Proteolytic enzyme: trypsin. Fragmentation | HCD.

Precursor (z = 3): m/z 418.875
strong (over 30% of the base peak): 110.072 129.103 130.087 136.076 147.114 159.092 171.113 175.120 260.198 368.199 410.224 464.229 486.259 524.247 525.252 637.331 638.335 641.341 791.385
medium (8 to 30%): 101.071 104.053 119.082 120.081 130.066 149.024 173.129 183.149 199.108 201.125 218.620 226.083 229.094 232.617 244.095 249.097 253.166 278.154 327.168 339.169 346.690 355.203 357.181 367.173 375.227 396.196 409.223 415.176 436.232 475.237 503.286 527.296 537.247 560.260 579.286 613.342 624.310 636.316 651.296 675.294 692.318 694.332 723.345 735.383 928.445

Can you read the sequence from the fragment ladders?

The precursor sits at m/z 418.875 with charge 3+, so the neutral mass is 1253.603 Da.

y ladder as read from the C-terminus, with water plus a proton (19.018) as the base:
y1 147.114: +128.096 = K
y2 278.154: +131.040 = M
y? 692.318: +414.164 = a stretch that the mass alone does not identify
y? 928.445: +236.127 = maybe H + V; order not shown
Gap between the last y ion and the whole peptide (MH+): 326.17 = a stretch that the mass alone does not identify

For the b series, read from the N-terminus and start from a proton (1.007):
b2 199.108: +198.101 = maybe P + T; order not shown
b3 327.168: +128.060 = Q
b4 464.229: +137.061 = H
b? 791.385: +327.156 = a stretch that the mass alone does not identify
Last b -> MH+ - H2O (whole peptide): 445.21 = a stretch that the mass alone does not identify

From b 464.229, y 692.318 and the neutral mass: 99.07 = V
From b 791.385, y 692.318 and the neutral mass: 228.09 = maybe M + P, or N + N; order not shown
From b 791.385, y 278.154 and the neutral mass: 186.08 = W

Result: <gap 198.101>QHV<gap 228.09>WMK, incomplete where a mass is shown.

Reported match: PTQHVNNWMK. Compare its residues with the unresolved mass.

PT accounts for the 198.101 gap (calc. 198.100).
NN accounts for the 228.09 gap (calc. 228.086).
Its calculated mass is 1253.598 Da, and the precursor gives 1253.603.

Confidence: near certain, 99%
Marked peaks:
101.071 → Imm-Q
104.053 → Imm-M
110.072 → Imm-H
129.103 → y1-H2O+
130.087 → y1-NH3+
147.114 → y1+
159.092 → Imm-W
171.113 → a2+
199.108 → b2+
232.617 → b4++
278.154 → y2+
327.168 → b3+
339.169 → b6++
367.173 → internal-TQH
396.196 → b7++
415.176 → internal-NNW
436.232 → a4+
464.229 → b4+
579.286 → y9++
675.294 → y5-NH3+
692.318 → y5+
791.385 → b7+
928.445 → y7+